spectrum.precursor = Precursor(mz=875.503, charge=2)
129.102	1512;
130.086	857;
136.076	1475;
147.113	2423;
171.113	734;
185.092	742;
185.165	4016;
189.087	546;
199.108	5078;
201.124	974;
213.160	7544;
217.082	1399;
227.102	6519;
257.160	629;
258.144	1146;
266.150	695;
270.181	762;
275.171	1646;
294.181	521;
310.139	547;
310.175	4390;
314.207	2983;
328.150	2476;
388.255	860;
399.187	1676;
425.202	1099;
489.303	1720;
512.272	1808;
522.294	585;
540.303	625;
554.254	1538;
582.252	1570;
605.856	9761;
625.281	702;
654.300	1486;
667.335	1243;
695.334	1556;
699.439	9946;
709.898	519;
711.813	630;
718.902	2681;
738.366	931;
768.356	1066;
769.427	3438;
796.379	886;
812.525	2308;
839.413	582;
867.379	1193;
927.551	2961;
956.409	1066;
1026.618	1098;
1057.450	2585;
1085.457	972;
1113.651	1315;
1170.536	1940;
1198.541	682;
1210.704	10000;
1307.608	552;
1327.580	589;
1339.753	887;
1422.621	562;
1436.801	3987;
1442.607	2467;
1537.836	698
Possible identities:
- IVTPEPSVDIPITIQK	confident
Modified residues: none
Calculated monoisotopic mass: 1748.9924 Da
Intensity explained: 74%
Cleavages seen: 13 of 15
Source protein: C4 group specific protein (GL50803_0013747, A8BTP1)
Taxon: Giardia intestinalis
Observed mass: 1748.991 Da
Peptide ends: one end was not made by the enzyme
Peaks accounted for:
  147.113 y1+
  275.171 y2+
  388.255 y3+
  489.303 y4+
  699.439 y6+
  812.525 y7+
  927.551 y8+
  1026.618 y9+
  1113.651 y10+
  1210.704 y11+
  605.856 y11++
  1339.753 y12+
  1436.801 y13+
  718.902 y13++
  1537.836 y14+
  769.427 y14++
  213.160 b2+
  314.207 b3+
  540.303 b5+
  129.102 y1-H2O+
  130.086 y1-NH3+
  257.160 y2-H2O+
  258.144 y2-NH3+
  709.898 y13-H2O++
  522.294 b5-H2O+
  185.165 a2+
  171.113 int. TP-CO
  185.092 int. PS
  199.108 int. TP
  201.124 int. VT
  227.102 int. PE
  310.139 int. TPE-H2O
  328.150 int. TPE
  399.187 int. PSVD
  425.202 int. TPEP
  512.272 int. PSVDI
  625.281 int. PEPSVD

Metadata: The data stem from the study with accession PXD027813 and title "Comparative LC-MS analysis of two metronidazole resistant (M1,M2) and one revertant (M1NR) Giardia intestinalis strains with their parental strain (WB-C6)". Derived from Giardia lamblia ATCC 50803. The digestion used trypsin. Recorded with HCD fragmentation (instrument: Q Exactive Plus).